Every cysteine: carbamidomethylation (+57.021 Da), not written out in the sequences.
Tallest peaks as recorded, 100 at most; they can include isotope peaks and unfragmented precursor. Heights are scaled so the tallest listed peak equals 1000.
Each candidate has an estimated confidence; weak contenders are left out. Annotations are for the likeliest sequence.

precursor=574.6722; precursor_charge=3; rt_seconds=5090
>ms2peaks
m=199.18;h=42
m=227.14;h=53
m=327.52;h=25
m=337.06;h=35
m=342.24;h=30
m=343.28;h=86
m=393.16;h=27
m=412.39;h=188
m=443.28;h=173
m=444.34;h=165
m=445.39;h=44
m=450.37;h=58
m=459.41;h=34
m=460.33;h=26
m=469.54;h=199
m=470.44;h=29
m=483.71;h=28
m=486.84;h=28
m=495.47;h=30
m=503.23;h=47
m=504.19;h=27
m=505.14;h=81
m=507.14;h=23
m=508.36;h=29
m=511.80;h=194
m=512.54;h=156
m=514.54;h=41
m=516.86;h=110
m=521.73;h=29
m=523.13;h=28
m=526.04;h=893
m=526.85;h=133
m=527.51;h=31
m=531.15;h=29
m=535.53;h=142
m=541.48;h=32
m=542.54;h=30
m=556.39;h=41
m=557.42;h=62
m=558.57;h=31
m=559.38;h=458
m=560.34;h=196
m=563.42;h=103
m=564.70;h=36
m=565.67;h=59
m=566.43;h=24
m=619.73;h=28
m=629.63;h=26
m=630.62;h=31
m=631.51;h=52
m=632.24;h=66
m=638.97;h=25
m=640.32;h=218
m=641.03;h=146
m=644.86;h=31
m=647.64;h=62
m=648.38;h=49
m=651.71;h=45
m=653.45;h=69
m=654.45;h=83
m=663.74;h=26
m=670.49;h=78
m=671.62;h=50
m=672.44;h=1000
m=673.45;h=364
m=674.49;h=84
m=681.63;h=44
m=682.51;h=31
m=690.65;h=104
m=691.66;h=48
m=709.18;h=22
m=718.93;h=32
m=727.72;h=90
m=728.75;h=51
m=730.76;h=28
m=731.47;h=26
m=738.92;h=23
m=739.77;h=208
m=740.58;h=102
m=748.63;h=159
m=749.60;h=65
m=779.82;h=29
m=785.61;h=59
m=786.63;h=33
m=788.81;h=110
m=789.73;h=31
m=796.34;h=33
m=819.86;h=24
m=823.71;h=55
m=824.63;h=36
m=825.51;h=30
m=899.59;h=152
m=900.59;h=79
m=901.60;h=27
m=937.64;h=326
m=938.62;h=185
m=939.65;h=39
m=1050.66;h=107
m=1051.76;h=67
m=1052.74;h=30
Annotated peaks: [(343.28, "y3+"), (444.34, "y4+"), (559.38, "y5+"), (672.44, "y6+"), (785.61, "y7+"), (899.59, "y8+"), (450.37, "y8++"), (535.53, "y9++"), (748.63, "y13++"), (227.14, "b2+"), (342.24, "b3+"), (443.28, "b4+"), (653.45, "b6+"), (412.39, "b7++"), (937.64, "b8+"), (469.54, "b8++"), (1050.66, "b9+"), (526.04, "b9++"), (690.65, "b12++"), (788.81, "b14++"), (654.45, "y6-H2O+"), (516.86, "b9-H2O++"), (640.32, "y11++ or b11++"), (445.39, "y4+ iso1"), (560.34, "y5+ iso1"), (673.45, "y6+ iso1"), (786.63, "y7+ iso1"), (900.59, "y8+ iso1"), (938.62, "b8+ iso1"), (1051.76, "b9+ iso1")]
Rank 1: LLDTPIK(ac)NLLDTPVK (confident, 99%)
Matched intensity: 63% | Protein match: Methylcytosine dioxygenase TET2 (TET2, Q6N021) | Stretches of unproven order: P5-I6, P13-V14

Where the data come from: The proteins were cleaved with trypsin. Recorded with CID fragmentation (instrument: LTQ Orbitrap Elite). Fragment masses are of low resolution, good to about 0.5 m/z.